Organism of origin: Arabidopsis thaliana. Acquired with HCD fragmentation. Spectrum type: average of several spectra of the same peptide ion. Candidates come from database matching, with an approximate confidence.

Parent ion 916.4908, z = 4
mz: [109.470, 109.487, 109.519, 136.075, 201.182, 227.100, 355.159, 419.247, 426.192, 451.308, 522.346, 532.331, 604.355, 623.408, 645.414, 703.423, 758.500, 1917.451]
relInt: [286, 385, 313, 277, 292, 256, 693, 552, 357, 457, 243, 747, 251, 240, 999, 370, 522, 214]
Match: (itraq8)-NLILSGEFDSLPEQAFYLVGNIDEATAK(itraq8) - 90%
Modifications: an iTRAQ 8-plex tag on the N-terminus and an iTRAQ 8-plex tag on K28
Molecular formula: C152[13C]14H260N38[15N]2O52
Calculated monoisotopic mass: 3661.9341 Da
Intensity explained: 72%
Source protein: ATP synthase subunit beta, chloroplastic (atpB, P19366)
Fragment annotation: 136.075 -> immonium Y | 227.100 -> int(PE) | 355.159 -> int(PEQ) | 419.247 -> b1 | 426.192 -> int(PEQA) | 451.308 -> y1 | 522.346 -> y2 | 532.331 -> b2 | 623.408 -> y3 | 645.414 -> b3 | 758.500 -> b4